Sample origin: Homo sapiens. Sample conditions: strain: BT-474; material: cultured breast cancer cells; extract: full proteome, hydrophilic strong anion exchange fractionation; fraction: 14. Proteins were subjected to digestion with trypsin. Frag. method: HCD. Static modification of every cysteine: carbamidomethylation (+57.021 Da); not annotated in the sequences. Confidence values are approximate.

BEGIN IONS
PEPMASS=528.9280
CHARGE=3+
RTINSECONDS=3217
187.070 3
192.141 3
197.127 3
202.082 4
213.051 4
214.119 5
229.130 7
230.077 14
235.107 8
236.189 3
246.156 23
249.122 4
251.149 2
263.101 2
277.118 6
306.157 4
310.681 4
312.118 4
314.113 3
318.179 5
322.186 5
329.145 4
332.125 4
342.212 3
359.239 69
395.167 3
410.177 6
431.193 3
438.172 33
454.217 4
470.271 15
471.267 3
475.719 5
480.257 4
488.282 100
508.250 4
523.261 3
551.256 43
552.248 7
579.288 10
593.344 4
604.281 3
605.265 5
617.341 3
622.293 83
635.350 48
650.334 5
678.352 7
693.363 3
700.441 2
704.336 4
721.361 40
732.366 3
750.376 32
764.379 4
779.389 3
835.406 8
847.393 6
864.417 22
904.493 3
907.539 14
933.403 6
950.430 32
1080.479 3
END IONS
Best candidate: (carb)-GEAHLAVNDFELAR
P(correct): 99%
PTMs: carbamylation on the N-terminus
Molecular formula: C68H105N21O23
Error: -4.4 ppm
Source protein: Peptidyl-prolyl cis-trans isomerase FKBP4 (FKBP4, Q02790)
Residues: 360-373
Order taken from the database: G1-E2, A3-H4, A13-R14
Peak labels: 202.082: a2 | 214.119: int. VN | 229.130: y2-NH3 | 230.077: b2 | 235.107: int. DF-CO | 246.156: y2 | 249.122: int. FE-CO | 251.149: int. HL | 263.101: int. DF | 277.118: int. FE | 318.179: y5++ | 322.186: int. AHL | 329.145: int. VND | 342.212: y3-NH3 | 359.239: y3 | 410.177: a4 | 438.172: b4 | 470.271: y4-H2O | 475.719: b9++ | 488.282: y4 | 523.261: a5 | 551.256: b5 | 604.281: b6-H2O | 605.265: b11-NH3++ | 617.341: y5-H2O | 622.293: b6 | 635.350: y5 | 678.352: y12++ | 693.363: a7 | 721.361: b7 | 732.366: y6-H2O | 750.376: y6 | 835.406: b8 | 847.393: y7-NH3 | 864.417: y7 | 933.403: b9-NH3 | 950.430: b9 | 1080.479: b10-NH3